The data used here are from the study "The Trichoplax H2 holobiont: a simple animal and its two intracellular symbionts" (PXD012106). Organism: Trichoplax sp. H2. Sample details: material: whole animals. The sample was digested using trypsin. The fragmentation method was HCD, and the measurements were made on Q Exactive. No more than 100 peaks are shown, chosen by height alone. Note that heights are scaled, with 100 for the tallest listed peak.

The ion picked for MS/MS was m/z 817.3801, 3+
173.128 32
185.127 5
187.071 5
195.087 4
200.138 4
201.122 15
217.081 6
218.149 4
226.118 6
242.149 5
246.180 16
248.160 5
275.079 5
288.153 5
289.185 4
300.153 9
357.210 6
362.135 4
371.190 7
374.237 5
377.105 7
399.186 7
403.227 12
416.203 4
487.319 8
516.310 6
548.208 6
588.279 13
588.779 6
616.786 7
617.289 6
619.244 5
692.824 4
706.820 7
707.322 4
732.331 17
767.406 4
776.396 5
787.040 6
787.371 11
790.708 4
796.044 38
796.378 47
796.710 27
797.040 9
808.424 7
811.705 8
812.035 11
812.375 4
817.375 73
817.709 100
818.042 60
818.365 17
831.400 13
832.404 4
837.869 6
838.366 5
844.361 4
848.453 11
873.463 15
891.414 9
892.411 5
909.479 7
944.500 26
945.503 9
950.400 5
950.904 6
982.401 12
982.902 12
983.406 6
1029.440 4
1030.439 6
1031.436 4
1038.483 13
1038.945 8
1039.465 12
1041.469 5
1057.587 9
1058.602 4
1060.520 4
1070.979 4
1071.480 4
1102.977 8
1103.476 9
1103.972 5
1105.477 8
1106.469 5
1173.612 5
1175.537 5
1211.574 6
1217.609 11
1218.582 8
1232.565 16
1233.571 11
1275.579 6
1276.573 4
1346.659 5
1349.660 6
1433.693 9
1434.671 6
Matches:
1) M(ox)REDAIVC(cam)NIGHFDC(cam)ELQVK 99%
Calculated mass: 2449.1188 Da | Precursor mass error: -0.1 ppm | Matched intensity: 64% | Backbone bonds with an ion: 13 of 19 | From protein: Adenosylhomocysteinase (TRIADDRAFT_63278, B3RVD8) | Protein positions: 291-310 | Observed mass: 2449.118 Da
Assigned peaks:
mz,ion
246.180,y2
300.153,internal DAI
357.210,y3-NH3
371.190,internal ELQ
374.237,y3
416.203,b7++
487.319,y4
548.208,b4
588.279,y9++
588.779,y9++ 13C
616.786,y10++
617.289,y10++ 13C
619.244,b5
706.820,b12++
707.322,b12++ 13C
732.331,b6
776.396,y6
796.044,precursor-CH4SO+++
796.378,precursor-CH4SO+++ 13C
796.710,precursor-CH4SO+++ 13C2
797.040,precursor-CH4SO+++ 13C3
811.705,precursor-NH3+++
812.035,precursor-NH3+++ 13C
812.375,precursor-NH3+++ 13C2
817.375,precursor+++
817.709,precursor+++ 13C
818.042,precursor+++ 13C2
831.400,b7
832.404,b7 13C
837.869,b14++
838.366,b14++ 13C
891.414,y7
892.411,y7 13C
982.401,b16++
982.902,b16++ 13C
983.406,b16++ 13C2
1030.439,b17-NH3++
1038.483,y8
1038.945,b17++
1041.469,b9-CH4SO
1102.977,b18++
1103.476,b18++ 13C
1103.972,b18++ 13C2
1105.477,b9
1175.537,y9
1211.574,b11-CH4SO
1232.565,y10
1233.571,y10 13C
1275.579,b11
1276.573,b11 13C
Likely co-fragmented peptide: SISEC(cam)LADELINAAK/2 at m/z 817.41, with b2 201.122, y2 218.149, b3 288.153, y3 289.185, y4 403.227, y5 516.310, y8 873.463, y9 944.500, y10 1057.587, y11 1217.609, y12 1346.659, y13 1433.693